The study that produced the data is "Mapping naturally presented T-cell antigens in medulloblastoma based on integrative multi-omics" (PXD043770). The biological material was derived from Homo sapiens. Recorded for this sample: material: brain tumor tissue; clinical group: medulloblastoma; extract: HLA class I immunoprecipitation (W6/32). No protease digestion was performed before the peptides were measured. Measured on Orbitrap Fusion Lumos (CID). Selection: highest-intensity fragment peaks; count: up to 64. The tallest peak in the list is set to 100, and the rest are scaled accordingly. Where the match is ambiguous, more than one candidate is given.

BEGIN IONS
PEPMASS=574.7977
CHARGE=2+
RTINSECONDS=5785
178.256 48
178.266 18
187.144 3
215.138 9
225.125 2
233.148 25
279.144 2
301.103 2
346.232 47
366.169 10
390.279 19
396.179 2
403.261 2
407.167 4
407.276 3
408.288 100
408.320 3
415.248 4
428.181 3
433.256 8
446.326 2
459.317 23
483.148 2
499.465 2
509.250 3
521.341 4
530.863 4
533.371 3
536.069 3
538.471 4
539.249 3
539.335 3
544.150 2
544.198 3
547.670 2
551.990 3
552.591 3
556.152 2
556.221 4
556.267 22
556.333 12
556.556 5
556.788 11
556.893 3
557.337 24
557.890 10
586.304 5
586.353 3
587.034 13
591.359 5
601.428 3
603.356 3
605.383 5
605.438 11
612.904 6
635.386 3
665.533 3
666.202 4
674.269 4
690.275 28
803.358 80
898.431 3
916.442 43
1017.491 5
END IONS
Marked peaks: 233.15 y2 +TL; 346.23 y3 +I; 459.32 y4 +L; 428.18 b3 +YYT; 690.28 b5 +DF; 803.36 b6 +L; 916.44 b7 +I; 1017.49 b8 +T; 215.14 y2-H2O; 898.43 b7-H2O
Likeliest peptide: YYTDFLITL
Confidence: near certain, 99%
Elemental formula: C57H81N9O16
Calculated mass: 1147.5801 Da
Matched intensity: 38%
Cleavages seen: 5 of 8
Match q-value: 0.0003
Neutral mass: 1147.581 Da
Residues the ladder does not order: Y1-T3, D4-F5